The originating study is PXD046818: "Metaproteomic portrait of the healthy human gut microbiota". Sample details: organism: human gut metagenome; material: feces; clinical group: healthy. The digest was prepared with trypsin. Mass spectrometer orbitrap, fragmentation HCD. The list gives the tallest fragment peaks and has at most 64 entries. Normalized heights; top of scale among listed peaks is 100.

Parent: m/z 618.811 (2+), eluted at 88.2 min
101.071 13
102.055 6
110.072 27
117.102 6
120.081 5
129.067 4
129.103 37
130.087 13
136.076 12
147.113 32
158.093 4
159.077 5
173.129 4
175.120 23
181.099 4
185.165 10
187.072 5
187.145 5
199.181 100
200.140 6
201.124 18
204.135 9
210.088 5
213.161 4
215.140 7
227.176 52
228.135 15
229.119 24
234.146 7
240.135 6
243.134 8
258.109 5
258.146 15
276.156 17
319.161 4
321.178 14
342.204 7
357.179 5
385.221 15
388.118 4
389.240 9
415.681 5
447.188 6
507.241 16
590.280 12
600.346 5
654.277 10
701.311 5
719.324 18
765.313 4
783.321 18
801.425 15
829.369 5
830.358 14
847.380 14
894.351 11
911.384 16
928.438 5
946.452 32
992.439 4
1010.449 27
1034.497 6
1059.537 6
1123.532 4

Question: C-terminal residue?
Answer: It is lysine (K).

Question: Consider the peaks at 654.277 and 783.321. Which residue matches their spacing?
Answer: The gap comes to 129.044. The residue that fits is glutamate (E), residue mass 129.043.

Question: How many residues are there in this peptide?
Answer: 11 residues long.

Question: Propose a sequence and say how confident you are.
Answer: IIVQEM[Oxidation]GESSK
How sure: 99%

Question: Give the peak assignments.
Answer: y1 = 147.113, y2 = 234.146, y3 = 321.178, y5 = 507.241, y6 = 654.277, y7 = 783.321, y8 = 911.384, y9 = 1010.449, y10 = 1123.532, b2 = 227.176, y1-H2O = 129.103, y1-NH3 = 130.087, y6-CH4SO = 590.280, y7-CH4SO = 719.324, y7-H2O = 765.313, y8-CH4SO = 847.380, y8-NH3 = 894.351, y8-H2O(2+) = 447.188, y9-CH4SO = 946.452, y9-H2O = 992.439, y10-CH4SO = 1059.537, a2 = 199.181, int. GE-CO = 159.077, int. IV-CO = 185.165, int. GE = 187.072, int. VQ-CO = 200.140, int. IV = 213.161, int. VQ = 228.135, int. QE = 258.109, int. VQE = 357.179, immonium Q = 101.071, immonium E = 102.055

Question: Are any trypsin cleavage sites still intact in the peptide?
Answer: Zero missed sites.

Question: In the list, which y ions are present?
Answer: y1, y2, y3, y5, y6, y7, y8, y9 and y10.

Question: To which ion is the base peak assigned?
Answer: That peak, m/z 199.181, is a2: the first 2 residues (II), charge 1+, minus CO.

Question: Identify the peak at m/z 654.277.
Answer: Peak at m/z 654.277, assigned y6: the last 6 residues (MGESSK), charge 1+.